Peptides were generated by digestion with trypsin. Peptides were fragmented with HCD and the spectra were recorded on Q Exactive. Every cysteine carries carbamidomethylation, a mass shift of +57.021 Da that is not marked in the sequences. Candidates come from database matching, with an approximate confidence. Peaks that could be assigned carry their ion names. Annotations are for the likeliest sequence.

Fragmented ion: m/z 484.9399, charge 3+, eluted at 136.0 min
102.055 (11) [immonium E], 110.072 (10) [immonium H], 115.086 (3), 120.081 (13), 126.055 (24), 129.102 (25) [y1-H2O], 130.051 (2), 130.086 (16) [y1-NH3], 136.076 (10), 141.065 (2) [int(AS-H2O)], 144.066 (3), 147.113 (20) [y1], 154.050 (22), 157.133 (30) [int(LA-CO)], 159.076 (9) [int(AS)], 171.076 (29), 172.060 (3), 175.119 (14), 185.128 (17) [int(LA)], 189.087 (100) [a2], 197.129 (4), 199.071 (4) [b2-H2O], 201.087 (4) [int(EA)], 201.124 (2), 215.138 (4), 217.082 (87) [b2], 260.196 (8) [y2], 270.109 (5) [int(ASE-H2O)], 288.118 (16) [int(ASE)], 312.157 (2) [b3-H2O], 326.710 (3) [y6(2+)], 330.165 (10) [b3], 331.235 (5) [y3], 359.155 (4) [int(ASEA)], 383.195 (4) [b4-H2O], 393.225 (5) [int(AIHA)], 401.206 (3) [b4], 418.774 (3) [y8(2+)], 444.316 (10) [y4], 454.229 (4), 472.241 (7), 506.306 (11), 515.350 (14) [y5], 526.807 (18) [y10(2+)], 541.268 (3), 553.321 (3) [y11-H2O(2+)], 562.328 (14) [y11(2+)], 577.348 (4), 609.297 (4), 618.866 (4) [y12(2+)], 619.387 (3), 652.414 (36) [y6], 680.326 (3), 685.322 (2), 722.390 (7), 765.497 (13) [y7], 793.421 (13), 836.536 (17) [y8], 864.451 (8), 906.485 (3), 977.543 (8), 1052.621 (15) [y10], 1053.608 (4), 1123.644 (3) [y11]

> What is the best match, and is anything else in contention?
SELASEAIHALALK (confidence 0.99)